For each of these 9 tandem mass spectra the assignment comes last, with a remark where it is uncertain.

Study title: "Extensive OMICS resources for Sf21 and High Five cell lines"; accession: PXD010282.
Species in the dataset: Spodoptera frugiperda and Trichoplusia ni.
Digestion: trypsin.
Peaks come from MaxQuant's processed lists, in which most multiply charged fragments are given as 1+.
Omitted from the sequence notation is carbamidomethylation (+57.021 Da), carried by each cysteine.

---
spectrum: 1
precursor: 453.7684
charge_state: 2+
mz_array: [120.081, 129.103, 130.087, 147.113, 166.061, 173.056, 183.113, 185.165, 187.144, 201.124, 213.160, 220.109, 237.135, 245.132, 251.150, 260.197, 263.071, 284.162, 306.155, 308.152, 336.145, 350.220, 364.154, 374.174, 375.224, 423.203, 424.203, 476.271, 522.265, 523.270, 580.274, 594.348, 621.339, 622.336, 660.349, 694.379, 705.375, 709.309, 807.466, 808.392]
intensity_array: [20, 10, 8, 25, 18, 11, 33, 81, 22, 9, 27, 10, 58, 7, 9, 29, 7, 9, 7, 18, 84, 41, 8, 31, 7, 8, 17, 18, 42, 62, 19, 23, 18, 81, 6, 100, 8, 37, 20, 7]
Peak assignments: 120.081 is immonium F, 129.103 is y1-H2O, 130.087 is y1-NH3, 147.113 is y1, 185.165 is a2, 213.160 is b2, 260.197 is y2, 375.224 is y3, 476.271 is y4, 694.379 is y6, 807.466 is y7
First choice: VLAFTDLK
Estimated confidence: 95%
Modified residues: none
Chemical formula: C43H71N9O12
Calculated mass: 905.5222 Da
Precursor error: +0.0 ppm
Intensity explained: 33%
Species: Trichoplusia ni

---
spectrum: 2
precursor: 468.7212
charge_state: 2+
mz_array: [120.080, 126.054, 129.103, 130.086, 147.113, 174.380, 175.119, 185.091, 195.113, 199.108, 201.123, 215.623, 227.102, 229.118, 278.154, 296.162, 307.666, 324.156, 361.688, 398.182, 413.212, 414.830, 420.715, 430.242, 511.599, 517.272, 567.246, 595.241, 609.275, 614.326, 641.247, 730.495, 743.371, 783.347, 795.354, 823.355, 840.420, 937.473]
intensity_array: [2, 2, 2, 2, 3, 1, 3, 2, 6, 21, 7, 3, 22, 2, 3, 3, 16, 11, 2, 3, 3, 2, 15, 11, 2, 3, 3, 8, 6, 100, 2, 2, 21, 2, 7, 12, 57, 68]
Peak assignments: no assignments
First choice: none found

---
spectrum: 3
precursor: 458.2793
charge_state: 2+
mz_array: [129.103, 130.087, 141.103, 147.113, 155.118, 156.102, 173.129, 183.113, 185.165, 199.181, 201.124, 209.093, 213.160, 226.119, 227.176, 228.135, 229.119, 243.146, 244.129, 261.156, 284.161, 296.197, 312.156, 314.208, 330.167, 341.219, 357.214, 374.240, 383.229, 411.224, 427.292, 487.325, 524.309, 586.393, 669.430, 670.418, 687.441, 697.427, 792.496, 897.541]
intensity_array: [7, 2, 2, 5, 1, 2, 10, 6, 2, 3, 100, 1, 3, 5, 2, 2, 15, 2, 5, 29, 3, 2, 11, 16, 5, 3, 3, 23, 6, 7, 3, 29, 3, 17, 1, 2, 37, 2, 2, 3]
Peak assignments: 129.103 is y1-H2O, 130.087 is y1-NH3, 147.113 is y1, 185.165 is VI-CO internal, 199.181 is II-CO internal, 201.124 is a2, 213.160 is VI internal, 227.176 is II internal, 228.135 is IN internal, 229.119 is b2, 243.146 is y2-H2O, 244.129 is y2-NH3, 261.156 is y2, 296.197 is LTV-H2O internal, 312.156 is b3-H2O, 314.208 is LTV internal, 330.167 is b3, 341.219 is IIN internal, 357.214 is y3-NH3, 374.240 is y3, 411.224 is b4-H2O, 427.292 is LTVI internal, 487.325 is y4, 524.309 is b5-H2O, 586.393 is y5, 669.430 is y6-H2O, 670.418 is y6-NH3, 687.441 is y6
First choice: DLTVIINK
Estimated confidence: 95%
Modified residues: none
Chemical formula: C41H74N10O13
Calculated mass: 914.5437 Da
Precursor error: +0.4 ppm
Intensity explained: 89%

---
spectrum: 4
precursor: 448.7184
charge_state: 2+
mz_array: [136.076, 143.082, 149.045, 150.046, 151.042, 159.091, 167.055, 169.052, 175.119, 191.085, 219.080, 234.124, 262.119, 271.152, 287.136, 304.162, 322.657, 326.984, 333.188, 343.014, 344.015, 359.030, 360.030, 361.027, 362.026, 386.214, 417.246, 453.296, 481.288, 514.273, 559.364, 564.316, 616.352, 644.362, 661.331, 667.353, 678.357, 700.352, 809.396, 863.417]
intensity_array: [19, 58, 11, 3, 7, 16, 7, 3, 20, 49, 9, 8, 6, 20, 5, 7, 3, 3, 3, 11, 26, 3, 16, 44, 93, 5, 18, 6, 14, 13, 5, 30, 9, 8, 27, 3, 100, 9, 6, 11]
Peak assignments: 175.119 is y1, 191.085 is a2, 219.080 is b2, 287.136 is y2-NH3, 304.162 is y2, 417.246 is y3, 564.316 is y4, 661.331 is y5-NH3, 678.357 is y5, 809.396 is y6
First choice: SMNFIER
Estimated confidence: 98%
Modified residues: none
Chemical formula: C38H61N11O12S
Calculated mass: 895.4222 Da
Precursor error: +0.1 ppm
Intensity explained: 38%

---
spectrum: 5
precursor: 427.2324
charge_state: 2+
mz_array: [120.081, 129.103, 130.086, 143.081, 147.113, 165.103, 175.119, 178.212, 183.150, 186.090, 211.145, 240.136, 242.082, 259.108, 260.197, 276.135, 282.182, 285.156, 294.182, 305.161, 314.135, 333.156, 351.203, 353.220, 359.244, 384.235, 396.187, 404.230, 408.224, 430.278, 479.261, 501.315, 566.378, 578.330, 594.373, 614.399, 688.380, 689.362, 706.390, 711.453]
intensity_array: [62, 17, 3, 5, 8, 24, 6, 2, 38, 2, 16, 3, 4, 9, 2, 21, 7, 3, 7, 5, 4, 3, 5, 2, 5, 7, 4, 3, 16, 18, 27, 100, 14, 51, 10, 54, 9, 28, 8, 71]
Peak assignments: 120.081 is immonium F, 129.103 is y1-H2O, 130.086 is y1-NH3, 147.113 is y1, 240.136 is y5++, 259.108 is b2-NH3, 276.135 is b2, 285.156 is VAGG internal, 294.182 is y2, 333.156 is AGGF internal, 351.203 is y3, 408.224 is y4, 479.261 is y5, 578.330 is y6, 689.362 is y7-NH3, 706.390 is y7
First choice: FQVAGGFK
Estimated confidence: 98%
Modified residues: none
Chemical formula: C41H60N10O10
Calculated mass: 852.4494 Da
Precursor error: +1.0 ppm
Intensity explained: 40%
Species: Trichoplusia ni

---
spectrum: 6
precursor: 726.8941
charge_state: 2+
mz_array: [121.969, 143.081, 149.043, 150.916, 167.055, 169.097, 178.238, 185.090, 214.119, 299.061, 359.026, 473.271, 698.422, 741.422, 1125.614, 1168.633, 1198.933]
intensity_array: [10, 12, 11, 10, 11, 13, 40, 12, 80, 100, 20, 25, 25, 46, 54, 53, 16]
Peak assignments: 698.422 is b6, 1125.614 is y9
First choice: DIVLRTHDDQLK
Estimated confidence: 45%

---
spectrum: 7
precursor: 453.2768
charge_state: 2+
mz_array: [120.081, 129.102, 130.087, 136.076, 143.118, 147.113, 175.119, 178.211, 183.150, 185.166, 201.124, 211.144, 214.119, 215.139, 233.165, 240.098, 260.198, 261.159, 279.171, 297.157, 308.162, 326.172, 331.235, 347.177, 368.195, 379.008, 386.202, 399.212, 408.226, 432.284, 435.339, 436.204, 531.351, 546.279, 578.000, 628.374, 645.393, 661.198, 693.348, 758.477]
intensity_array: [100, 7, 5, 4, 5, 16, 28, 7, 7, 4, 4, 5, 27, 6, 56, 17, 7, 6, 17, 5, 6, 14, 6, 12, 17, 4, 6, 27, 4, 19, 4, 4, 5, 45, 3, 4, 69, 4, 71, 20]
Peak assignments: 120.081 is immonium F, 129.102 is y1-H2O, 130.087 is y1-NH3, 147.113 is y1, 201.124 is VT internal, 214.119 is NV internal, 233.165 is a2, 260.198 is y2, 261.159 is b2, 331.235 is y3, 386.202 is NVTA internal, 432.284 is y4, 531.351 is y5, 628.374 is y6-NH3, 645.393 is y6, 758.477 is y7
First choice: FLNVTALK
Estimated confidence: 99%
Modified residues: none
Chemical formula: C43H72N10O11
Calculated mass: 904.5382 Da
Precursor error: +0.9 ppm
Intensity explained: 53%
Species: Trichoplusia ni

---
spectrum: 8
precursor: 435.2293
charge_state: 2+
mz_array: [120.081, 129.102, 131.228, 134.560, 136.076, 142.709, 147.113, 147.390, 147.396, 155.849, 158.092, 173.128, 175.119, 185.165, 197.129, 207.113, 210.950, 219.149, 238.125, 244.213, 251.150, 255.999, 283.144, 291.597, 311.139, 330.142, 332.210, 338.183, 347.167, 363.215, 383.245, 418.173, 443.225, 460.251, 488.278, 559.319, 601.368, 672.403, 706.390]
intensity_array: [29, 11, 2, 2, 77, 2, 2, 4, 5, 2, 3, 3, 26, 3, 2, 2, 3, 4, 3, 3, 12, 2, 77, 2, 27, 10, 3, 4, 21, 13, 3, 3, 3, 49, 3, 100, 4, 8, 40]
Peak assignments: 120.081 is immonium F, 136.076 is immonium Y, 158.092 is y1-NH3, 175.119 is y1, 283.144 is a2, 311.139 is b2, 330.142 is y3-NH3, 347.167 is y3, 443.225 is y4-NH3, 460.251 is y4, 559.319 is y5, 706.390 is y6
First choice: YFVLGDR
Estimated confidence: 90%
Modified residues: none
Chemical formula: C41H60N10O11
Calculated mass: 868.4443 Da
Precursor error: -0.3 ppm
Intensity explained: 81%
Species: Trichoplusia ni

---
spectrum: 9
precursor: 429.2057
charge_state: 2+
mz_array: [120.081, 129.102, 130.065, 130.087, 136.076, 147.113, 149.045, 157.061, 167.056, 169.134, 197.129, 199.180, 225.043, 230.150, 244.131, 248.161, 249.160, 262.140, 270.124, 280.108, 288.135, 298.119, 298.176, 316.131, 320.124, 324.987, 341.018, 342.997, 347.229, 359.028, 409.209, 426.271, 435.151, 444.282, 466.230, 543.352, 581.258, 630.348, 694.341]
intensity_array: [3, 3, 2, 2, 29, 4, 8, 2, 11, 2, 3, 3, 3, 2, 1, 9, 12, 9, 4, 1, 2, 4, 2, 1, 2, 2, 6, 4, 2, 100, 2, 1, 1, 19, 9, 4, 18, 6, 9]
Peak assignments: 120.081 is immonium F, 129.102 is y1-H2O, 130.087 is y1-NH3, 136.076 is immonium Y, 147.113 is y1, 244.131 is y2-H2O, 249.160 is a2, 262.140 is y2, 320.124 is DGF internal, 409.209 is y3, 435.151 is DGFD internal, 466.230 is y4, 581.258 is y5, 694.341 is y6
First choice: YLDGFDK
Estimated confidence: 98%
Modified residues: none
Chemical formula: C40H56N8O13
Calculated mass: 856.3967 Da
Precursor error: +0.2 ppm
Intensity explained: 34%